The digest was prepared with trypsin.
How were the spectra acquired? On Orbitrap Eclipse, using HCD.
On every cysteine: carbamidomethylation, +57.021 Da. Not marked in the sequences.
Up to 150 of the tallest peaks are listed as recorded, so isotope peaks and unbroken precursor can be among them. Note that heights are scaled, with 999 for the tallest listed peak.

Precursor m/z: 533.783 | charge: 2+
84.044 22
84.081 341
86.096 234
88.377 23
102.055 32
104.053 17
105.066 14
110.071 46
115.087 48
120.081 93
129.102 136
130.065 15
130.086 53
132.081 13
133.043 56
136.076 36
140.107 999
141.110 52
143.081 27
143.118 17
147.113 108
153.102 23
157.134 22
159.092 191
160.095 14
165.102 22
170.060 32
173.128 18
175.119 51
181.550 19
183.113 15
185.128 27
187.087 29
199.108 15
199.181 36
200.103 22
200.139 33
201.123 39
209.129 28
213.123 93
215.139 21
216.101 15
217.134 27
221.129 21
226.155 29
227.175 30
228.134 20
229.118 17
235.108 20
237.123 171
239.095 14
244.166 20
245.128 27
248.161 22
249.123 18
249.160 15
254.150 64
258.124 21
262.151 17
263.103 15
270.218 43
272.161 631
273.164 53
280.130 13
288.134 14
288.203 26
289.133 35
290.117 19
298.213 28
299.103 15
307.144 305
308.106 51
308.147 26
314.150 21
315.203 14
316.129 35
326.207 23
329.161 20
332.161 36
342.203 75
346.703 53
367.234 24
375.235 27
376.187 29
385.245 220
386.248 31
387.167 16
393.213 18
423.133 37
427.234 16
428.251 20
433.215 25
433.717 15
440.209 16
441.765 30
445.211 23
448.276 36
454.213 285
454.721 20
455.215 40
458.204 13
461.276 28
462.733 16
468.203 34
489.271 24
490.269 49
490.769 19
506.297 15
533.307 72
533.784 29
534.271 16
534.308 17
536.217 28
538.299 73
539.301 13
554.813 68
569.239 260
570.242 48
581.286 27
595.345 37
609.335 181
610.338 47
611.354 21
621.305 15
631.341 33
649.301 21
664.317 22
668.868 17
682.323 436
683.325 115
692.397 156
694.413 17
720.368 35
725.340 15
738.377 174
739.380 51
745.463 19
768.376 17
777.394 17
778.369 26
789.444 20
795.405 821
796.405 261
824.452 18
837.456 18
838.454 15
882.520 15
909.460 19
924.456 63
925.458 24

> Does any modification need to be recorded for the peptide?
Yes. To be listed: propionylation on K2.

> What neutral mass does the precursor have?
1065.551 Da = 2 × (m/z − 1.00728).

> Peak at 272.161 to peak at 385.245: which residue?
The gap amounts to 113.084; the matching residue is leucine or isoleucine (L/I) at residue mass 113.084.

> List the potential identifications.
* SK(prop)LLDFCK (confidence 0.90)

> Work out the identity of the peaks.
m/z 84.081: K-NH3 immonium
m/z 86.096: L/I immonium
m/z 120.081: F immonium
m/z 129.102: y1-H2O
m/z 130.086: y1-NH3
m/z 133.043: C(cam) immonium
m/z 147.113: y1
m/z 199.181: int LL-CO
m/z 201.123: int LD-CO
m/z 227.175: int LL
m/z 229.118: int LD
m/z 235.108: int DF-CO
m/z 244.166: a2
m/z 254.150: b2-H2O
m/z 263.103: int DF
m/z 270.218: int K(prop)L-CO
m/z 272.161: b2
m/z 273.164: b2 isotope
m/z 289.133: y2-H2O
m/z 290.117: y2-NH3
m/z 298.213: int K(prop)L
m/z 307.144: y2
m/z 308.106: int FC
m/z 308.147: y2 isotope
m/z 342.203: int LLD
m/z 367.234: b3-H2O
m/z 376.187: int LDF
m/z 385.245: b3
m/z 386.248: b3 isotope
m/z 423.133: int DFC
m/z 454.213: y3
m/z 455.215: y3 isotope
m/z 489.271: int LLDF
m/z 490.269: y7²⁺
m/z 490.769: y7²⁺ isotope
m/z 533.784: p²⁺
m/z 536.217: int LDFC
m/z 569.239: y4
m/z 570.242: y4 isotope
m/z 595.345: b5-H2O
m/z 664.317: y5-H2O
m/z 682.323: y5
m/z 683.325: y5 isotope
m/z 777.394: y6-H2O
m/z 795.405: y6
m/z 796.405: y6 isotope

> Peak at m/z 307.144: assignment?
The ion observed at m/z 307.144 is y2. It represents the last 2 residues (CK), charge 1+.

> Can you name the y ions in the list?
y1, y2, y3, y4, y5, y6 and y7.

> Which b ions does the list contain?
b2 and b3.